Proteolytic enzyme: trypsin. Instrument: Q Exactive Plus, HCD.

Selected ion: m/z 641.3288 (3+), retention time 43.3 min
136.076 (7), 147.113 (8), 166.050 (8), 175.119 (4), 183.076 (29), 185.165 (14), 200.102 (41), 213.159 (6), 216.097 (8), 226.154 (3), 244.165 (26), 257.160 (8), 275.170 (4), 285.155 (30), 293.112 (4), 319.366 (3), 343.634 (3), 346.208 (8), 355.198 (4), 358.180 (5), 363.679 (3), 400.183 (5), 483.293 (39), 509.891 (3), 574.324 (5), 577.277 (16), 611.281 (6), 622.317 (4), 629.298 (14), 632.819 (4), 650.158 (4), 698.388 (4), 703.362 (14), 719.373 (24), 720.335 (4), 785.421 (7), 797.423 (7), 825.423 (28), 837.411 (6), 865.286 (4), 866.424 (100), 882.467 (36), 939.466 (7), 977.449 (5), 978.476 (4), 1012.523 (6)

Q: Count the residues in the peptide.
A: Length: 19 residues.

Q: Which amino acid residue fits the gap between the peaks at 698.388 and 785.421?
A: Delta = 87.033; match: serine (S) (residue mass 87.032).

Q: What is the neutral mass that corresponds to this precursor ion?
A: From (m/z − 1.00728) × 3 we get 1920.965 Da.

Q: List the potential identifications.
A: NSRPSSPVNTPSSQPPAAK (0.99)

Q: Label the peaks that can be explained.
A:
147.113 y1
358.180 b3
363.679 b7^2+
400.183 int NTPS
483.293 y5
611.281 b6-H2O
629.298 b6
698.388 y7
720.335 b14^2+
785.421 y8
797.423 a8
825.423 b8
882.467 y9
939.466 b9

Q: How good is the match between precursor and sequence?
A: m/z calculated: 641.3291. Resulting error: -0.4 ppm.

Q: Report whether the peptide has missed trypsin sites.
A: No site was missed.

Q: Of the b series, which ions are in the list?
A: b3, b6, b7, b8, b9 and b14.